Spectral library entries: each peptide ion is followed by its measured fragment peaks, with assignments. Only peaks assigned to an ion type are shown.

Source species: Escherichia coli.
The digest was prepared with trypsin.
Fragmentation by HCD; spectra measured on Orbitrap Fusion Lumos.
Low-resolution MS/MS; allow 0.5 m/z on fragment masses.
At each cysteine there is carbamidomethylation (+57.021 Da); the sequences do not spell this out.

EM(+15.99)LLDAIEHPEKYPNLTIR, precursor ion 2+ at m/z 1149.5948
136.13[450] [immonium Y]
175.25[208] [y1]
259.09[123] [b2-H2O]
277.18[162] [b2]
372.19[170] [b3-H2O or y3-NH3]
390.16[135] [b3]
502.24[270] [y4]
675.47[127] [y11-H2O++]
684.48[144] [y11++]
689.31[225] [b6]
713.44[371] [y6]
802.41[137] [b7]
840.96[136] [y14++]
876.53[192] [y7]
1004.72[219] [y8]
1230.77[1000] [y10]
1231.81[507] [y10 iso1]
1367.78[268] [y11]
1368.81[179] [y11 iso1]
1496.80[168] [y12]
Probability correct: 0.99

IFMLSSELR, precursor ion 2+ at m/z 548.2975
120.23[1000] [immonium F]
175.14[718] [y1]
233.21[670] [a2]
261.21[602] [b2]
288.23[288] [y2]
591.29[429] [y5]
704.41[503] [y6]
705.34[224] [y6 iso1]
835.47[805] [y7]
836.47[270] [y7 iso1]
982.59[225] [y8]
Probability correct: 0.99

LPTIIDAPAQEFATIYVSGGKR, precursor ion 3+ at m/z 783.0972
120.10[902] [immonium F]
136.08[819] [immonium Y]
175.14[517] [y1]
183.13[345] [a2]
284.24[323] [a3]
312.18[499] [b3]
425.33[310] [b4]
504.28[415] [y5]
575.48[297] [b11++]
603.39[421] [y6]
724.47[420] [b7]
749.44[587] [y7-NH3]
766.40[1000] [y7]
767.45[296] [y7 iso1]
821.64[401] [b8]
879.57[389] [y8]
980.66[523] [y9]
1051.72[431] [y10]
1198.82[342] [y11]
Probability correct: 0.99